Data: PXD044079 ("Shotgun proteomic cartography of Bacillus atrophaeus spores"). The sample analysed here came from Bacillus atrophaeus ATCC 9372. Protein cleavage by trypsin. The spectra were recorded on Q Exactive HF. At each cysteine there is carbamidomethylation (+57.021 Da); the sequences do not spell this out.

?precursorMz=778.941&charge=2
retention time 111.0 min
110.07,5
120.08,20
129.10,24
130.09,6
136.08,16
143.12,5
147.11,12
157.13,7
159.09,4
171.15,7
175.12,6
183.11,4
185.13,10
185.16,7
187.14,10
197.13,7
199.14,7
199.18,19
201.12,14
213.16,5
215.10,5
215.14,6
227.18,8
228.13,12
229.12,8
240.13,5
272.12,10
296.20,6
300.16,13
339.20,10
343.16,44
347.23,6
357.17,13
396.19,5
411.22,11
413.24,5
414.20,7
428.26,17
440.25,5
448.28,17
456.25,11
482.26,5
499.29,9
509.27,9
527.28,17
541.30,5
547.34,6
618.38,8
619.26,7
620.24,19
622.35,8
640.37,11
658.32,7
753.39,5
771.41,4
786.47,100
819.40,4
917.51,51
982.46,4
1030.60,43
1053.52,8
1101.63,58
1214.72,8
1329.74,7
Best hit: AGVDIALMPAAVTSLK, probability 0.99
Molecular formula: C69H121N17O21S
Source protein: beta-N-acetylhexosaminidase (BATR1942_19470, A0ABM5M3L6)
Precursor neutral mass: 1555.867 Da
Order taken from the database: A1-V3, P9-A10, S14-L15
Ion assignments:
y1: 147.11
y3: 347.23
y4: 448.28
y5: 547.34
y6: 618.38
y8: 786.47
y9: 917.51
y10: 1030.60
y11: 1101.63
y12: 1214.72
y13: 1329.74
b3: 228.13
b4: 343.16
b5: 456.25
b6: 527.28
b7: 640.37
b8: 771.41
y1-H2O: 129.10
y1-NH3: 130.09
b6-H2O: 509.27
b7-H2O: 622.35
b8-H2O: 753.39
a6: 499.29
int. IA-CO: 157.13
int. VT-H2O: 183.11
int. IA: 185.13
int. VT: 201.12
int. VD: 215.10
int. DI: 229.12
int. PAA: 240.13
int. GVD: 272.12
int. DIA: 300.16
int. PAAV: 339.20
int. DIAL: 413.24
int. PAAVT: 440.25